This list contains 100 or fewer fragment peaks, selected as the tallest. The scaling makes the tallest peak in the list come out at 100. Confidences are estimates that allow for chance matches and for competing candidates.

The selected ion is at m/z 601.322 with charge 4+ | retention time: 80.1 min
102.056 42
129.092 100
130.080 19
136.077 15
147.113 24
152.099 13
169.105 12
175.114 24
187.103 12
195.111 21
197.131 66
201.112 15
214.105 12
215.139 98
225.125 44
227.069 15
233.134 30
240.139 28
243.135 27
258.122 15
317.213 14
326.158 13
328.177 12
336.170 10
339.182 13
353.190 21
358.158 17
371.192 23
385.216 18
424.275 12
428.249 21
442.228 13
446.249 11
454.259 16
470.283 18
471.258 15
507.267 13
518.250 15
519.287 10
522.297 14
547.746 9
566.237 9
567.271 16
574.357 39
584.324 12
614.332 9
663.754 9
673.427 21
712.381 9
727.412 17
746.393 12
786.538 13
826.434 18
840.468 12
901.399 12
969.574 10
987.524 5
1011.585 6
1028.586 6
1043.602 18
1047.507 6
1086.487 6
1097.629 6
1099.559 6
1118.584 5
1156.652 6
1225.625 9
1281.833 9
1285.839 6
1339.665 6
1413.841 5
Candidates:
#1 EIELEDPYEKIGAELVKEVAK, good
Molecular formula: C108H176N24O37
Calculated monoisotopic mass: 2401.2628 Da
Backbone bonds with an ion: 7 of 20
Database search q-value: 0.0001
Protein match: Chaperonin GroEL 2 (groEL2, Q8NM64)
Location: 58-78
Species: Corynebacterium glutamicum
Measured neutral mass: 2401.259 Da
Stretches of unproven order: E1-I2, E3-Y8, E9-I11, G12-L15, K17-E18, V19-A20
Peak assignments: a1 at 102.06 | Imm-Y at 136.08 | y1 at 147.11 | a2 at 215.14 | b2-H2O at 225.13 | b2 at 243.14 | y3 at 317.21 | IGAE internal at 371.19 | y4-H2O at 428.25 | y5 at 574.36 | y6 at 673.43 | y9-NH3 at 969.57 | y10 at 1043.60 | y13 at 1413.84

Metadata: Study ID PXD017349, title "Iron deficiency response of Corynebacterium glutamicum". Organism of origin: Corynebacterium glutamicum ATCC 13032. The study examines how the soil bacterium Corynebacterium glutamicum adjusts its proteome to iron limitation during growth in glucose minimal medium. Wild-type cells were grown with regular (36 µM) or low (1 µM) iron in biological triplicates, with technical replicates, and harvested in late exponential phase. They were analysed by shotgun nanoLC-MS/MS and SWATH-MS quantification. Recorded for this sample: strain: ATCC 13032; genotype: wild type; material: cells; medium: glucose minimal medium; time: late exponential phase; treatment: regular iron; dose: 36 µM iron. Proteolysis: trypsin. Acquisition instrument: TripleTOF 6600.